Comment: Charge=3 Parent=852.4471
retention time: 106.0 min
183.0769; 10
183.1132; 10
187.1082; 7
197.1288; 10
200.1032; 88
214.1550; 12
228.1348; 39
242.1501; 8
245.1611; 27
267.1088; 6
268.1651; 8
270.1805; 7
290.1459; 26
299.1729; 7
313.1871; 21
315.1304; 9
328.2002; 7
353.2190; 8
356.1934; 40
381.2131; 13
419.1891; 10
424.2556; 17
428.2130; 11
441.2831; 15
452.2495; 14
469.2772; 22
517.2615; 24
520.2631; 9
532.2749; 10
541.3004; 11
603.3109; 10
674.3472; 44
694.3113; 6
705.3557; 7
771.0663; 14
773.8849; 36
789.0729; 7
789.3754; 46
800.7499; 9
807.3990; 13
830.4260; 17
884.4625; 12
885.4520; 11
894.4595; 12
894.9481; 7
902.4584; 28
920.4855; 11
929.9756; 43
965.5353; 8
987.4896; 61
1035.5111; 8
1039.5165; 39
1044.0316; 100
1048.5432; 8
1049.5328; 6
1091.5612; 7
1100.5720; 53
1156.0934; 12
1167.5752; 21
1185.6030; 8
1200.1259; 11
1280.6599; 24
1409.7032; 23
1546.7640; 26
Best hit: GVAQILDAQIHELQHIDAAIEDR
Estimated confidence: secure, 99%
Theoretical neutral mass: 2554.3140 Da
Precursor mass error: +2.2 ppm
Matched intensity: 79%
Bonds covered: 20 of 22
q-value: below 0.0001
Protein: Uncharacterized protein (MXAN_4293, Q1D4F5)
Residues: 52-74
Protein's organism: Myxococcus xanthus
Precursor neutral mass: 2554.319 Da
Stretches of unproven order: G1-V2, D22-R23
Explained peaks: 200.1032 = internal-AQ, 214.1550 = internal-QI-CO, 228.1348 = b3+, 242.1501 = internal-QI, 267.1088 = internal-HE, 290.1459 = y2+, 299.1729 = internal-VAQ, 313.1871 = internal-AQI, 315.1304 = internal-DAQ, 328.2002 = a4+, 356.1934 = b4+, 419.1891 = y3+, 428.2130 = internal-LDAQ, 441.2831 = a5+, 452.2495 = b5-NH3+, 469.2772 = b5+, 520.2631 = y9++, 532.2749 = y4+, 603.3109 = y5+, 674.3472 = y6+, 705.3557 = y12++, 773.8849 = y13++, 789.3754 = y7+, 830.4260 = y14++, 885.4520 = y15-H2O++, 894.4595 = y15++, 902.4584 = y8+, 929.9756 = y16++, 987.4896 = y17++, 1035.5111 = y18-NH3++, 1039.5165 = y9+, 1044.0316 = y18++, 1091.5612 = y19-H2O++, 1100.5720 = y19++, 1156.0934 = y20-NH3++, 1167.5752 = y10+, 1200.1259 = y21++, 1280.6599 = y11+, 1409.7032 = y12+, 1546.7640 = y13+

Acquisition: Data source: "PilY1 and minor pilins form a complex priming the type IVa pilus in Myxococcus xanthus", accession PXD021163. The sample derives from Myxococcus xanthus DK 1622. Recorded for this sample: strain: DK1622 derivative. Enzyme used for proteolysis: trypsin. Spectra from Q Exactive.